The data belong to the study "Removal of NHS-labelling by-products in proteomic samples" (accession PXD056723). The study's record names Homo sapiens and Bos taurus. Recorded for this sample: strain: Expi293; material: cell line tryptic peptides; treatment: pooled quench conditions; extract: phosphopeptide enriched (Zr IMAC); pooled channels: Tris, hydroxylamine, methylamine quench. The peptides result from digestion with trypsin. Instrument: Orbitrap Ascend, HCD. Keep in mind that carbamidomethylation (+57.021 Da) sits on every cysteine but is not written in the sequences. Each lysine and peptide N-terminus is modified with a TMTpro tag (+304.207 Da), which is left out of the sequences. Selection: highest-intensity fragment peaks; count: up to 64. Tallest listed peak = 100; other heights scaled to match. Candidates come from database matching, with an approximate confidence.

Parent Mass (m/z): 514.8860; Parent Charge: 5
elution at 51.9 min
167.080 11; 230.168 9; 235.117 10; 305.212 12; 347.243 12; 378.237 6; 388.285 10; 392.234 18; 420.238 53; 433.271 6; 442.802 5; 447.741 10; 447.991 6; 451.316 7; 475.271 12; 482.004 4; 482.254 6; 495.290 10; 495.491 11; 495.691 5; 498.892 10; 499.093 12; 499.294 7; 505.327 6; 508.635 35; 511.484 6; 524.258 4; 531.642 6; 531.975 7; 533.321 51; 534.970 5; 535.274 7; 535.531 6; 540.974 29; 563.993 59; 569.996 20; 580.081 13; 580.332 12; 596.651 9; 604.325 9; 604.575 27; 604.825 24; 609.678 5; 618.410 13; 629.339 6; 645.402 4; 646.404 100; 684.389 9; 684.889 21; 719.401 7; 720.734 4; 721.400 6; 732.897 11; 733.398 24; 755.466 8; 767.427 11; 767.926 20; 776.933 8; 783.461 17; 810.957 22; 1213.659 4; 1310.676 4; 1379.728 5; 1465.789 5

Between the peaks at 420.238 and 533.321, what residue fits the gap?
The interval measures 113.083 and matches leucine or isoleucine (L/I), residue mass 113.084.

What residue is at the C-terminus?
Lysine [K].

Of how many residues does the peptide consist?
13 residues.

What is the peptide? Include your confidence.
DLLHPS[Phospho]PEEEKRK
Reliability: 0.99

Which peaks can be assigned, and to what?
305.21 whole tag, 347.24 y3+++, 392.23 b4++, 420.24 b1, 433.27 y5+++, 451.32 y1, 475.27 b6-H3PO4++, 495.29 precursor-H3PO4^5, 495.49 precursor-H3PO4^5 13C, 495.69 precursor-H3PO4^5 13C2, 505.33 a2, 508.64 y7+++, 511.48 precursor-NH3^5, 524.26 b6++, 533.32 b2, 596.65 y9+++, 618.41 a3, 646.40 b3, 755.47 a4, 783.46 b4

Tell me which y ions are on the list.
y1, y3, y5, y7 and y9.

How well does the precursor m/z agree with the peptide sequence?
m/z calculated: 514.8890. Resulting error: -5.9 ppm.

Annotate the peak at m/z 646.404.
The ion b3 gives the peak at m/z 646.404; it corresponds to the first 3 residues (DLL), charge 1+.

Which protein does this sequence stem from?
Small ribosomal subunit protein eS27 (RPS27, P42677, Homo sapiens), residues 6 to 18; number of other genes with the same peptide: 2.